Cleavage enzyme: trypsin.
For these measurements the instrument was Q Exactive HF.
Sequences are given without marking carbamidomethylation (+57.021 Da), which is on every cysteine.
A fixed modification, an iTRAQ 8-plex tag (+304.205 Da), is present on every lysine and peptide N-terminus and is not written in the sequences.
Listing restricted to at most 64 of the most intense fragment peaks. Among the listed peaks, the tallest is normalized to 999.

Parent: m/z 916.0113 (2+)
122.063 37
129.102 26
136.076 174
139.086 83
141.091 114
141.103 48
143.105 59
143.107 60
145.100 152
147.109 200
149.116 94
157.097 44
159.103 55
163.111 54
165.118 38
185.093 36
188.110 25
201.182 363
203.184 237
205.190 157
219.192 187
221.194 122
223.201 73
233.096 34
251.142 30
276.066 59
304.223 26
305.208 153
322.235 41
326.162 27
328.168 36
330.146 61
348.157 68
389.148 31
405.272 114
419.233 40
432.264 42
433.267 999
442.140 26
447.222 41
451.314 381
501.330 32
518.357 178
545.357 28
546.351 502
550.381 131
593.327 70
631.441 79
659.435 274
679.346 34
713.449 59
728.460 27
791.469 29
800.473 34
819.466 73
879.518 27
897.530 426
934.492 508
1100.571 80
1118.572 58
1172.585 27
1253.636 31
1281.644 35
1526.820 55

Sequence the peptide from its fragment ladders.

At charge 2+, a precursor m/z of 916.0113 gives a neutral mass of 1830.008 Da.

y-ion ladder, read starting at the C-terminus, from H2O plus a proton (19.018):
y1 451.314: +432.296 = K(+304.21)
y2 550.381: +99.067 = V
y3 713.449: +163.068 = Y
y4 800.473: +87.024 = S
y5 897.530: +97.057 = P
y7 1172.585: +275.055 = perhaps C(+57.02) + D (order unknown)
Subtracting the last y ion from MH+: 658.43 = residues not identified by this step

b series, N-terminal end first, starting from the mass of a proton (1.007):
b1 433.267: +432.260 = Q with the terminal +304.21
b2 546.351: +113.084 = L/I
b3 659.435: +113.084 = L/I
b4 819.466: +160.031 = C(+57.02)
b5 934.492: +115.026 = D
b7 1118.572: +184.080 = perhaps P + S (order unknown)
b8 1281.644: +163.072 = Y
From the last b ion to the whole peptide (MH+, less water): 531.36 = perhaps K(+304.21) + V (order unknown)

The peptide QLICDPSYVK is the match, with a theoretical mass of 1830.017 Da. The ladders do not distinguish L from I.

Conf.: high, 99%
Identified fragments:
* 451.314 = y1
* 550.381 = y2
* 713.449 = y3
* 800.473 = y4
* 897.530 = y5
* 1172.585 = y7
* 433.267 = b1
* 546.351 = b2
* 659.435 = b3
* 819.466 = b4
* 934.492 = b5
* 1118.572 = b7
* 1281.644 = b8
* 879.518 = y5-H2O
* 1100.571 = b7-H2O
* 405.272 = a1
* 518.357 = a2
* 631.441 = a3
* 791.469 = a4
* 1253.636 = a8
* 157.097 = int(PS-CO)
* 185.093 = int(PS)
* 276.066 = int(CD)
* 389.148 = int(ICD)
* 447.222 = int(PSYV)
* 136.076 = imm(Y)
* 305.208 = cleaved tag